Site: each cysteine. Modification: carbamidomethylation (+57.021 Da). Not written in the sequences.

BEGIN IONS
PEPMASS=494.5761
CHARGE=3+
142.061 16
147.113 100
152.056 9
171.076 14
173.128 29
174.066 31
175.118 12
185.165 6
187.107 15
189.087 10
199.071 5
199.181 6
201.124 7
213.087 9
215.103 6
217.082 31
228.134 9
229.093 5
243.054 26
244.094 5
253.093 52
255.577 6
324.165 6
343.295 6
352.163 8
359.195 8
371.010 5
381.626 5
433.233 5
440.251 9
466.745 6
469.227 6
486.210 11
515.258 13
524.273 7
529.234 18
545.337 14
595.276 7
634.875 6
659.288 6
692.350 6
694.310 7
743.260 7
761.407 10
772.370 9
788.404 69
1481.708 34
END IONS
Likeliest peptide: HDVLNDSRWPDK (99%)
Calculated mass: 1480.7059 Da; Error: +0.4 ppm; Intensity explained: 42%; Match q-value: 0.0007; Order taken from the database: H1-D2, L4-D6, S7-R8, P10-D11
Peak identities:
m/z 147.113: y1
m/z 359.195: y3
m/z 788.404: y6
m/z 253.093: b2
m/z 352.163: b3
m/z 694.310: b6
m/z 469.227: b8²⁺
m/z 324.165: a3
m/z 1481.708: p

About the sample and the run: Sample origin: Caenorhabditis elegans. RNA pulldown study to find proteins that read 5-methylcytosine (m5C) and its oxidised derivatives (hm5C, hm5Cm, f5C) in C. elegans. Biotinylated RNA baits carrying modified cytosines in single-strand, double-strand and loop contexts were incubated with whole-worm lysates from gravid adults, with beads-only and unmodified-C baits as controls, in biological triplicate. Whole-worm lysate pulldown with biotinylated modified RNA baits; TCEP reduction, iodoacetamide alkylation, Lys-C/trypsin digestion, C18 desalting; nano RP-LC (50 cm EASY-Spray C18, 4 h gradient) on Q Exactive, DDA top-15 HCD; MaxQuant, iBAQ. The sample: material: whole worm lysate, RNA bait pulldown; time: gravid adult; medium: NGM plates with E. coli HB101. Cleavage enzyme: trypsin. Acquisition was done on Q Exactive. Fragments with a clear isotope pattern were recalculated as singly charged ions.